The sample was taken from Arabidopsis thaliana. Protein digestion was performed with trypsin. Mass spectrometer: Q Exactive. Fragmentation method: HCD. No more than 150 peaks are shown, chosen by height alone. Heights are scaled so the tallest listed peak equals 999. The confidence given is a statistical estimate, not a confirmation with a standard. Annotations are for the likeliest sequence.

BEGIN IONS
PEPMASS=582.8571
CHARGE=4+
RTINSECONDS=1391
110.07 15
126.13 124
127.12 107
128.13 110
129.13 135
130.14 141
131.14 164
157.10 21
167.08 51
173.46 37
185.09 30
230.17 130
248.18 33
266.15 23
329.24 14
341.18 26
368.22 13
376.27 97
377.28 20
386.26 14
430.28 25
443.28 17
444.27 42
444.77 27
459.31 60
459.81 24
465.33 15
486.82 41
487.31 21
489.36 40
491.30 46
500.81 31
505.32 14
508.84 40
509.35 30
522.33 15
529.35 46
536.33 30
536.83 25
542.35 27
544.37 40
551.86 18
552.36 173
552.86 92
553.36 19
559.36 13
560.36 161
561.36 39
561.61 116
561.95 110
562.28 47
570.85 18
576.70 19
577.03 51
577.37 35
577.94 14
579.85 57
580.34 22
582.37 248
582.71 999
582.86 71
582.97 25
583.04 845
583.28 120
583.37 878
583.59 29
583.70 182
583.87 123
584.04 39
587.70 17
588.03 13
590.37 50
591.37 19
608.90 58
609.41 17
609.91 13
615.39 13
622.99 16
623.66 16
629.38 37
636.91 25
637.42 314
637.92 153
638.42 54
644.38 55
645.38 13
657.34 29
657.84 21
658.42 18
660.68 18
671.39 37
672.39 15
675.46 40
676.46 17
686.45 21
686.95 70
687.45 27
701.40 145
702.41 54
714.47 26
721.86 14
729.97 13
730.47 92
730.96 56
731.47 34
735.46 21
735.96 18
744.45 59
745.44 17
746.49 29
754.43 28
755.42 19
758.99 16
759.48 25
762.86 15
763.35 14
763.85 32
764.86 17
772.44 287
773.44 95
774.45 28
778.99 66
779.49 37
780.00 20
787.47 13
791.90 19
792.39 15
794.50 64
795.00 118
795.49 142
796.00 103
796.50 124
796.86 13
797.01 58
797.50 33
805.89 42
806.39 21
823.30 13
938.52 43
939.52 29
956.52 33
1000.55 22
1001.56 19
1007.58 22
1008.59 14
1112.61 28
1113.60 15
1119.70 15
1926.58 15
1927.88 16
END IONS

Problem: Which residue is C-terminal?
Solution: The residue is lysine (K).

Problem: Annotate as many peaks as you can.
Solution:
126.13: reporter ion
127.12: reporter ion
128.13: reporter ion
129.13: reporter ion
130.14: reporter ion
131.14: reporter ion
157.10: internal VG
167.08: internal PS-H2O
185.09: internal PS
230.17: tag ion
329.24: b1
341.18: internal PSVG
376.27: y1
377.28: y1 M+1
430.28: b2
459.31: y4 2+
459.81: y4 2+ M+1
508.84: y5 2+
509.35: y5 2+ M+1
529.35: b3
542.35: y3-H2O
544.37: internal SVK(tmt)
552.36: y6 2+
552.86: y6 2+ M+1
553.36: y6 2+ M+2
560.36: y3
561.36: y3 M+1
608.90: y7 2+
609.41: y7 2+ M+1
609.91: y7 2+ M+2
637.42: y8 2+
637.92: y8 2+ M+1
638.42: y8 2+ M+2
644.38: b4
645.38: b4 M+1
686.95: y9 2+
687.45: y9 2+ M+1
701.40: b5
702.41: b5 M+1
730.47: y10 2+
730.96: y10 2+ M+1
731.47: y10 2+ M+2
754.43: b6-H2O
755.42: b6-NH3
772.44: b6
773.44: b6 M+1
774.45: b6 M+2
778.99: y11 2+
779.49: y11 2+ M+1
780.00: y11 2+ M+2
938.52: b8-H2O
939.52: b8-H2O M+1
956.52: b8
1112.61: b10
1113.60: b10 M+1

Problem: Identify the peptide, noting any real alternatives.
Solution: (tmt)-VTVN(deam)GAPSVGISVK(tmt)PSK(tmt)
Match confidence: 99%

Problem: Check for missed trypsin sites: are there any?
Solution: None present.

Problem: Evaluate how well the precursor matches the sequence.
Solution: The m/z calculates to 582.8581, so the error is -1.7 ppm.

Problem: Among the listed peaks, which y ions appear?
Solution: y1, y3, y4, y5, y6, y7, y8, y9, y10 and y11.

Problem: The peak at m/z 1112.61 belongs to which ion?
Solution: The ion at m/z 1112.61 is b10, corresponding to the first 10 residues (VTVNGAPSVG), charge 1+.